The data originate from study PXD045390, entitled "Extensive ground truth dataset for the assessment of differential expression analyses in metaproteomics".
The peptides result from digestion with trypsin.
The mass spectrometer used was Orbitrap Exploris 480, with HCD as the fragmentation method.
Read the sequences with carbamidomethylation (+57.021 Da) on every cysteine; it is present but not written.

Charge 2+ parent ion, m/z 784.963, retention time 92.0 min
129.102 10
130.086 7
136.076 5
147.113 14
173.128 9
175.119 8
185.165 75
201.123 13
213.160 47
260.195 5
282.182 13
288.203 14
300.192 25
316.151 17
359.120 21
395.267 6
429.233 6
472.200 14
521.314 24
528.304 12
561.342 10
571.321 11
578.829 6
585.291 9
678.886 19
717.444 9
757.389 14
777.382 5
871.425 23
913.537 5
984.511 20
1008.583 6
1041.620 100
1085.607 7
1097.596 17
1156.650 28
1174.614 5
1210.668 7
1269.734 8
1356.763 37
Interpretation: VISLDPNIRPGFIK (0.99)
Modifications: none; Theoretical neutral mass: 1567.9086 Da; Share of listed intensity explained: 73%; Backbone bonds with an ion: 8 of 13; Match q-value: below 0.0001; Neutral mass: 1567.911 Da
Ions assigned:
  129.102 y1-H2O
  130.086 y1-NH3
  147.113 y1
  173.128 internal IS-CO
  185.165 a2
  201.123 internal IS
  213.160 b2
  260.195 y2
  282.182 b3-H2O
  300.192 b3
  316.151 internal SLD
  395.267 b4-H2O
  429.233 internal ISLD
  521.314 y9++
  528.304 b5
  561.342 y5
  578.829 y10++
  678.886 y12++
  717.444 y6
  1008.583 b9
  1041.620 y9
  1156.650 y10
  1269.734 y11
  1356.763 y12
Probable co-eluting peptide: DGGEILINGEPADIR, charge 2, m/z 784.90; its peaks: y1 175.119, y2 288.203, b4 359.120, b5 472.200, y5 571.321, b6 585.291, y7 757.389, y8 871.425, y9 984.511, y10 1097.596